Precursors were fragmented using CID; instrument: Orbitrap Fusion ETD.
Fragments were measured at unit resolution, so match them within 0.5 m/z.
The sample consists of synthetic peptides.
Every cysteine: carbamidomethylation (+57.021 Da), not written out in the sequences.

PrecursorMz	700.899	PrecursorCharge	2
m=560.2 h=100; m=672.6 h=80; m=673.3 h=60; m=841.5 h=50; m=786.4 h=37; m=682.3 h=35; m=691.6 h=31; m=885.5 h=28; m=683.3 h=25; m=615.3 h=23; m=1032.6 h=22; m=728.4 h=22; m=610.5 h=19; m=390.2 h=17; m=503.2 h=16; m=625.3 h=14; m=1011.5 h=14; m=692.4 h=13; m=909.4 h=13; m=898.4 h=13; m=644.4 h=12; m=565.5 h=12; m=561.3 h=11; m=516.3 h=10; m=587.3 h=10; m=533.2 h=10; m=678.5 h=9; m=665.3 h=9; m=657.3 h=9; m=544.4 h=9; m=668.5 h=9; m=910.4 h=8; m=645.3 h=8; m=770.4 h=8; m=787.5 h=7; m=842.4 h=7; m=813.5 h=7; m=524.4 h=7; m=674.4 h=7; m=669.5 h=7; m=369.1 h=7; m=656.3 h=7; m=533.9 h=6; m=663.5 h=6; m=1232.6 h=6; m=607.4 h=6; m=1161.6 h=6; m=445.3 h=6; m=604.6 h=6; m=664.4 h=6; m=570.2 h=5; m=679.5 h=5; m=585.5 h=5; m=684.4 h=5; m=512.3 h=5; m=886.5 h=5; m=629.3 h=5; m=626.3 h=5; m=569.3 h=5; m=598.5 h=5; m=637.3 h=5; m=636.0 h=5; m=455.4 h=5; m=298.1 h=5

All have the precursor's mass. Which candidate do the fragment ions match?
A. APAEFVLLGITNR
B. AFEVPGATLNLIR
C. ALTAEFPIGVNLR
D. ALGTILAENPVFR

Candidate A: APAEFVLLGITNR.

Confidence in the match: 0.99
Fragment assignments: y3 (390.2), y4 (503.2), y5 (560.2), y6 (673.3), y7 (786.4), y8 (885.5), y9 (1032.6), y10 (1161.6), y11 (1232.6), y12²⁺ (665.3), b4 (369.1), b5 (516.3), b6 (615.3), b7 (728.4), b8 (841.5), b9 (898.4), b10 (1011.5), a6 (587.3), a8 (813.5), p-H2O²⁺ (691.6), y5 isotope (561.3), y6 isotope (674.4), y7 isotope (787.5), b8 isotope (842.4), y8 isotope (886.5)